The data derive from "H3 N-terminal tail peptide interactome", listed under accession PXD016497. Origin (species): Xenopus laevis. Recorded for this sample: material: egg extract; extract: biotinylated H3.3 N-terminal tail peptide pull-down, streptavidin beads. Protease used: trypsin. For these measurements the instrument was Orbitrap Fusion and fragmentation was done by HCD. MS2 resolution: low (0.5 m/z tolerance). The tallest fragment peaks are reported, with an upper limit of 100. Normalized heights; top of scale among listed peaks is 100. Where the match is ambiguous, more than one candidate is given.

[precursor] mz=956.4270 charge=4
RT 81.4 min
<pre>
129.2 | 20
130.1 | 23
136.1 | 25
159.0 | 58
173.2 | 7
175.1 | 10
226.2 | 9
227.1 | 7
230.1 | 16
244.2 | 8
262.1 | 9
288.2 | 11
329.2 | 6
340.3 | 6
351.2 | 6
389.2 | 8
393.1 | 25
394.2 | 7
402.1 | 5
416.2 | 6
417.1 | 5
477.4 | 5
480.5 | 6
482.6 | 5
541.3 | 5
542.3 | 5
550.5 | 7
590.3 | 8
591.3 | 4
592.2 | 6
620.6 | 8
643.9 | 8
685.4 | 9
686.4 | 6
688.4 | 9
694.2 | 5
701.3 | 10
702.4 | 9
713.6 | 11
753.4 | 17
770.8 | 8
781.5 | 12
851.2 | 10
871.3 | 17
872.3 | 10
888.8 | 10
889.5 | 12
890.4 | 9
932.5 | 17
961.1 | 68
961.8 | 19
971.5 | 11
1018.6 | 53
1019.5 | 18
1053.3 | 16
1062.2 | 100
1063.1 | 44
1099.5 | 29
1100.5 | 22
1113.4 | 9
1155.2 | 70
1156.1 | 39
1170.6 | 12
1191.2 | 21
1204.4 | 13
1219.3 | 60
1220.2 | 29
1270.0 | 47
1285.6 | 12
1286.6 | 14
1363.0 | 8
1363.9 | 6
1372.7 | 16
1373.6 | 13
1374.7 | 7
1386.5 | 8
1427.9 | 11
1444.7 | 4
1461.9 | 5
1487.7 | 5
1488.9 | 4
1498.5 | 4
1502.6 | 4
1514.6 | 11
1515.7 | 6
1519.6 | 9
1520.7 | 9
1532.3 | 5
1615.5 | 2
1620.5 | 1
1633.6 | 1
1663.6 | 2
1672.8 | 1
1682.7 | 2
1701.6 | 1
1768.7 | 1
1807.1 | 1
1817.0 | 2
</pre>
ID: MRNPWGEVEWTGAWSDGSSEWNSVDAADREELR (0.99)
Mass error: +0.6 ppm | Matched intensity: 48% | Bonds covered: 12 of 32 | From protein: Calpain-1 catalytic subunit (MGC81785, Q6AX93) | Taxon: Xenopus laevis | Observed mass: 3821.679 Da | Residues whose order the peaks leave open: M1-N3, P4-E7, V8-E9, G12-A13, S18-D25, A26-L32
Fragment assignments: 159.0 (Imm-W) | 175.1 (y1) | 288.2 (y2 or b2) | 402.1 (b3) | 480.5 (y8++) | 550.5 (b9++) | 685.4 (b5 or y5-NH3) | 851.2 (b14++) | 871.3 (b7) | 872.3 (b7 M+1) | 932.5 (y16++) | 961.1 (y17++) | 971.5 (b17-H2O++) | 1018.6 (y18++) | 1062.2 (y19++) | 1099.5 (b9) | 1100.5 (b9 M+1) | 1155.2 (y20++) | 1219.3 (y22++) | 1270.0 (y23++) | 1285.6 (b10) | 1363.0 (y24++) | 1386.5 (b11) | 1514.6 (b13) | 1515.7 (b13 M+1) | 1532.3 (y27-H2O++)